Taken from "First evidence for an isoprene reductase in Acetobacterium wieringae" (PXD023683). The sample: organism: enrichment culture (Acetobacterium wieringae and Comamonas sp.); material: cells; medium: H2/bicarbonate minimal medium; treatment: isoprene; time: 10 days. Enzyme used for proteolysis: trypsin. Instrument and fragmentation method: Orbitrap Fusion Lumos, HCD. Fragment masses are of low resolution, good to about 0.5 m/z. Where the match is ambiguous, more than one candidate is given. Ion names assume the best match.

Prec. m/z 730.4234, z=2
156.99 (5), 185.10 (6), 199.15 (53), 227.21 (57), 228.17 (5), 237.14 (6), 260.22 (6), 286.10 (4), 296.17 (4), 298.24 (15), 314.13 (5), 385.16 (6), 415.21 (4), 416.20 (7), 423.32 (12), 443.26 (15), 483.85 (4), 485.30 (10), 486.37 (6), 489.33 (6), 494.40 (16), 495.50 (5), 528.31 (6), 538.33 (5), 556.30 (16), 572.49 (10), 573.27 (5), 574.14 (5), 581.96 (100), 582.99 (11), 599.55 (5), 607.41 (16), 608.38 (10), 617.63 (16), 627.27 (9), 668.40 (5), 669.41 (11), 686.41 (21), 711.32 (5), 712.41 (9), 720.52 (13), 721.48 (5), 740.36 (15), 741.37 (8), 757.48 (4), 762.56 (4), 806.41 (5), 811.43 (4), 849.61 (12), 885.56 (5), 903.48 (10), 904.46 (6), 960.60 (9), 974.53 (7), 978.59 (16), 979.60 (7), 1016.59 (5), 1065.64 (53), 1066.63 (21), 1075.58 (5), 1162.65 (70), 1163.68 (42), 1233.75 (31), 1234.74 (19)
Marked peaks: 260.22 = y(2) +LK; 423.32 = y(3) +Y; 494.40 = y(4) +A; 607.41 = y(5) +L; 720.52 = y(6) +I; 849.61 = y(7) +E; 978.59 = y(8) +E; 1065.64 = y(9) +S; 1162.65 = y(10) +P; 581.96 = y(10)(2+); 1233.75 = y(11) +A; 617.63 = y(11)(2+); 227.21 = b(2) +LL; 298.24 = b(3) +A; 740.36 = b(7); 960.60 = y(8)-H2O; 199.15 = a(2); 712.41 = a(7); 495.50 = y(4) iso1; 741.37 = b(7) iso1; 979.60 = y(8) iso1; 1066.63 = y(9) iso1; 1163.68 = y(10) iso1; 1234.74 = y(11) iso1
Putative peptide: LLAPSEEILAYLK
Confidence in the match: high, 99%
Competing matches: n/a
PTMs: none
Theoretical neutral mass: 1458.8334 Da
Error: -0.8 ppm
Bond coverage: 10 of 12
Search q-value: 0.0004
Measured neutral mass: 1458.832 Da
Residues the ladder does not order: L12-K13